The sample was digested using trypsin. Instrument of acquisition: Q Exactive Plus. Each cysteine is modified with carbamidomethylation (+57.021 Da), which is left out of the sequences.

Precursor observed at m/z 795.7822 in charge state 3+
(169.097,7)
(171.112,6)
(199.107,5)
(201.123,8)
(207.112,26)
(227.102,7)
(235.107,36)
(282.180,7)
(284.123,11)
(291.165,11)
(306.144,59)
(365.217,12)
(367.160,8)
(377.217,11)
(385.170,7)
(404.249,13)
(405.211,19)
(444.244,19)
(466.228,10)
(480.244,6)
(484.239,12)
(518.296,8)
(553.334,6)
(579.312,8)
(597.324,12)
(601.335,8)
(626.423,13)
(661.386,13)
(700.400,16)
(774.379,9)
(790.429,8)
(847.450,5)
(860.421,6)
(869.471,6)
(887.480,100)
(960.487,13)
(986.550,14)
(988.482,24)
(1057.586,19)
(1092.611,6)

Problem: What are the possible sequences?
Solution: SFAVLTLDPALTVAVPEGTVISGK (firm)

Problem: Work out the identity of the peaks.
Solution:
m/z 169.10: internal-PA
m/z 171.11: internal-AV
m/z 199.11: internal-PE-CO
m/z 201.12: internal-TV
m/z 207.11: a2
m/z 227.10: internal-PE
m/z 235.11: b2
m/z 282.18: internal-PAL
m/z 284.12: internal-DPA
m/z 291.17: y3
m/z 306.14: b3
m/z 377.22: a4
m/z 385.17: internal-PEGT
m/z 404.25: y4
m/z 405.21: b4
m/z 444.24: y9^2
m/z 484.24: internal-PEGTV
m/z 518.30: b5
m/z 553.33: internal-PALTVA
m/z 597.32: internal-PEGTVI
m/z 601.34: b6-H2O
m/z 661.39: y7
m/z 790.43: y8
m/z 847.45: b8
m/z 869.47: y9-H2O
m/z 887.48: y9
m/z 986.55: y10
m/z 1057.59: y11

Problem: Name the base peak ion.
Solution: The ion at m/z 887.480 is y9, corresponding to the last 9 residues (PEGTVISGK), charge 1+.